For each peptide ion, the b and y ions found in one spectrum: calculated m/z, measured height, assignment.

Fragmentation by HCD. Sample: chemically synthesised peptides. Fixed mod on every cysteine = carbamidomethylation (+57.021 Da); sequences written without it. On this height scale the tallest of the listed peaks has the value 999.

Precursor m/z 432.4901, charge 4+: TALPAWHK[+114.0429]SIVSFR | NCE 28
173.092 = 589 = b2
175.119 = 90 = y1
205.113 = 20 = y3 2+
254.648 = 40 = y4 2+
286.176 = 110 = b3
322.187 = 100 = y2
409.219 = 999 = y3
425.232 = 80 = y9 3+
475.775 = 60 = y7 2+
481.261 = 829 = y11 3+
508.288 = 669 = y4
518.281 = 20 = b13 3+
518.956 = 100 = y12 3+
544.304 = 120 = y8 2+
621.372 = 80 = y5
637.344 = 130 = y9 2+
672.862 = 190 = y10 2+
708.404 = 140 = y6
721.389 = 460 = y11 2+
950.542 = 40 = y7
1087.601 = 10 = y8

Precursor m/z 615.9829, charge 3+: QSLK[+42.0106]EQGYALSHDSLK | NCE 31
147.113 = 210 = y1
216.098 = 70 = b2
260.197 = 50 = y2
300.161 = 220 = y5 2+
314.669 = 40 = b5 2+
329.182 = 160 = b3
343.677 = 140 = y6 2+
347.229 = 170 = y3
378.698 = 10 = b6 2+
400.219 = 170 = y7 2+
407.209 = 60 = b7 2+
435.738 = 190 = y8 2+
462.256 = 160 = y4
499.287 = 50 = b4
517.269 = 70 = y9 2+
545.780 = 250 = y10 2+
599.315 = 320 = y5
609.809 = 120 = y11 2+
628.330 = 60 = b5
674.331 = 320 = y12 2+
686.347 = 999 = y6
756.389 = 10 = b6
759.383 = 320 = y13 2+
799.431 = 639 = y7
813.410 = 150 = b7
815.925 = 100 = y14 2+
850.418 = 20 = b15 2+
859.441 = 60 = y15 2+
870.468 = 779 = y8
976.473 = 10 = b8
1033.531 = 170 = y9
1047.510 = 20 = b9
1090.553 = 340 = y10
1218.611 = 70 = y11
1347.654 = 70 = y12

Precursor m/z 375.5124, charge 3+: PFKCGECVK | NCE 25
147.113 = 140 = y1
245.128 = 50 = b2
246.181 = 40 = y2
267.131 = 40 = b4 2+
295.641 = 10 = b5 2+
360.163 = 30 = b6 2+
373.223 = 20 = b3
376.657 = 40 = y6 2+
406.212 = 120 = y3
440.178 = 100 = b7 2+
440.704 = 350 = y7 2+
489.712 = 30 = b8 2+
514.239 = 999 = y8 2+
535.254 = 40 = y4
592.276 = 210 = y5
719.318 = 20 = b6
752.307 = 500 = y6
879.349 = 20 = b7
880.402 = 10 = y7

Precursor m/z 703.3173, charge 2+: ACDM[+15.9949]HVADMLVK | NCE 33
147.113 = 999 = y1
232.075 = 80 = b2
246.181 = 470 = y2
347.102 = 220 = b3
359.265 = 80 = y3
458.668 = 110 = b8 2+
490.306 = 230 = y4
530.270 = 230 = y9 2+
587.783 = 70 = y10 2+
631.196 = 180 = b5
667.799 = 80 = y11 2+
676.370 = 400 = y6
730.265 = 210 = b6
775.438 = 210 = y7
912.497 = 220 = y8
916.329 = 320 = b8
1047.369 = 619 = b9
1160.453 = 350 = b10